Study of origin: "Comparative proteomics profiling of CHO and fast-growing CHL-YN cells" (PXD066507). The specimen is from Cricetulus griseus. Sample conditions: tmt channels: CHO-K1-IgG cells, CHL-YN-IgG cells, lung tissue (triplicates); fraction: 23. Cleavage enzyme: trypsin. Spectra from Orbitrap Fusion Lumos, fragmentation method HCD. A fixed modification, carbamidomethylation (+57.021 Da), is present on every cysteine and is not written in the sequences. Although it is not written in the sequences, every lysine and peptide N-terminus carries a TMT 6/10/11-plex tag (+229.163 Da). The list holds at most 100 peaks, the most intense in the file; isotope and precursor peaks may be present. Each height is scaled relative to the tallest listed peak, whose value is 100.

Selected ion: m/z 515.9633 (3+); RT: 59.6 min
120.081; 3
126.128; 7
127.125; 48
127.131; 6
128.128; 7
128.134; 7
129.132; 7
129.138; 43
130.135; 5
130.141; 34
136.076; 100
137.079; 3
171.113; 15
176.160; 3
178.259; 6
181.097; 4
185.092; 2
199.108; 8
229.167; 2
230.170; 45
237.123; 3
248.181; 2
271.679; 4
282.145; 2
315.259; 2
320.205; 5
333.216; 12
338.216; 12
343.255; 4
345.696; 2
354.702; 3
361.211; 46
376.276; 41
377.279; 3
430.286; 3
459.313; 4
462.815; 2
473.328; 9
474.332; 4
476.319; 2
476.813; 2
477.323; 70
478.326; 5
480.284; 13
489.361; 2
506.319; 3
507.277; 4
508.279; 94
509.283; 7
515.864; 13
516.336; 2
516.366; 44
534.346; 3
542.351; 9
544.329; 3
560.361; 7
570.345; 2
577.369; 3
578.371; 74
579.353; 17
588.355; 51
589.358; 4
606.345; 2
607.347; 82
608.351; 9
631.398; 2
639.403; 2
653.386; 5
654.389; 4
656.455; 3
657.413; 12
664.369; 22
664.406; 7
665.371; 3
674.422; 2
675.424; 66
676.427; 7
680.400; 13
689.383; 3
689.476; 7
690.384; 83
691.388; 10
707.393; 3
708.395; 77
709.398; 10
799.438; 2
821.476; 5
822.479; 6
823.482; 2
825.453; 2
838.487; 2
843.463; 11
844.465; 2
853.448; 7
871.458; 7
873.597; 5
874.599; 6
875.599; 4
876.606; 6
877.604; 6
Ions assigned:
- 376.276: y1 +K
- 477.323: y2 +T
- 578.371: y3 +T
- 675.424: y4 +P
- 338.216: y4(2+)
- 838.487: y5 +Y
- 361.211: b1 +M
- 508.279: b2 +F
- 607.347: b3 +V
- 708.395: b4 +T
- 871.458: b5 +Y
- 459.313: y2-H2O
- 560.361: y3-H2O
- 657.413: y4-H2O
- 690.384: b4-H2O
- 853.448: b5-H2O
- 333.216: a1
- 480.284: a2
- 579.353: a3
- 680.400: a4
- 843.463: a5
- 171.113: int(PT-CO)
- 181.097: int(PT-H2O)
- 199.108: int(PT)
- 120.081: imm(F)
- 136.076: imm(Y)
- 230.170: intact tag
- 126.128: reporter
- 127.125: reporter
- 127.131: reporter
- 128.128: reporter
- 128.134: reporter
- 129.132: reporter
- 129.138: reporter
- 130.135: reporter
- 130.141: reporter
- 137.079: imm(Y) iso1
- 377.279: y1 iso1
- 478.326: y2 iso1
- 509.283: b2 iso1
- 608.351: b3 iso1
- 676.427: y4 iso1
- 691.388: b4-H2O iso1
- 709.398: b4 iso1
- 844.465: a5 iso1
Best match: MFVTYPTTK
Confidence: 0.99
Modified residues: only the fixed ones
Calculated monoisotopic mass: 1544.8678 Da
Precursor mass error: +0.2 ppm
Intensity explained: 78%
Order not shown by the fragments: none